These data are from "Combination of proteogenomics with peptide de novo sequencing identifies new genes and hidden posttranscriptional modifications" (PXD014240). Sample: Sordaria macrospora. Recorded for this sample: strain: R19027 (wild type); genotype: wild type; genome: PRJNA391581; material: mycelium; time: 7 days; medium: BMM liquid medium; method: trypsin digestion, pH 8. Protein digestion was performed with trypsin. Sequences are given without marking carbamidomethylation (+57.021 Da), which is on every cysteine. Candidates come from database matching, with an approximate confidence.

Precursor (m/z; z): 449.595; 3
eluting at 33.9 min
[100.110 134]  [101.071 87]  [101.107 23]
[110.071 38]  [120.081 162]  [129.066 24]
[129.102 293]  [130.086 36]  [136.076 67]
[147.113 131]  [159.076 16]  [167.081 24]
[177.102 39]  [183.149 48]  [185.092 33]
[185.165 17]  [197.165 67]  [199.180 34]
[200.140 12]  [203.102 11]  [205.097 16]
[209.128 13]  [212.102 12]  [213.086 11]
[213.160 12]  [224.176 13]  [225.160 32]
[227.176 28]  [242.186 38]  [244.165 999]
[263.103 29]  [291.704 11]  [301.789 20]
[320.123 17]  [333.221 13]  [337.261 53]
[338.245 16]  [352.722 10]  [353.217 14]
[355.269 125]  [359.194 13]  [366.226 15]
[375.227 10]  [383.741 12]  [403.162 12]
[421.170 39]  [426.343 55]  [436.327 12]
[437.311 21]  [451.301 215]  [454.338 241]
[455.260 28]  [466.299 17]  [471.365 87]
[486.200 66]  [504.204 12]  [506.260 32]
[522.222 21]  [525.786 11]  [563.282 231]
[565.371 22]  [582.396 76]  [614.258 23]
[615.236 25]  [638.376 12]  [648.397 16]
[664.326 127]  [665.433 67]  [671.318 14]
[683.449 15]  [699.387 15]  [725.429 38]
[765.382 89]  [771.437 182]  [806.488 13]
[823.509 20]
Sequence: KLIVQTTGFDPK
ID confidence: confident, 99%
Next best: -
PTMs: none
Calculated monoisotopic mass: 1345.7606 Da
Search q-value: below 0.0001
Precursor neutral mass: 1345.763 Da
Order not fixed by the main ion series: K1-L2
Peak assignments: 101.071 -> immonium Q | 101.107 -> a1 | 120.081 -> immonium F | 129.102 -> y1-H2O | 130.086 -> y1-NH3 | 147.113 -> y1 | 159.076 -> int(TG) | 177.102 -> int(GF-CO) | 185.092 -> int(DP-CO) | 185.165 -> int(IV-CO) | 199.180 -> int(LI-CO) | 203.102 -> int(TT) | 205.097 -> int(GF) | 213.086 -> int(DP) | 213.160 -> int(IV) | 224.176 -> b2-H2O | 225.160 -> b2-NH3 | 227.176 -> int(LI) | 242.186 -> b2 | 244.165 -> y2 | 263.103 -> int(FD) | 291.704 -> b5 2+ | 320.123 -> int(GFD) | 333.221 -> b6-H2O 2+ | 337.261 -> b3-H2O | 338.245 -> b3-NH3 | 355.269 -> b3 | 359.194 -> y3 | 383.741 -> b7-H2O 2+ | 421.170 -> int(TGFD) | 426.343 -> a4 | 436.327 -> b4-H2O | 437.311 -> b4-NH3 | 454.338 -> b4 | 506.260 -> y4 | 563.282 -> y5 | 565.371 -> b5-NH3 | 582.396 -> b5 | 664.326 -> y6 | 665.433 -> b6-H2O | 683.449 -> b6 | 765.382 -> y7 | 823.509 -> b8-H2O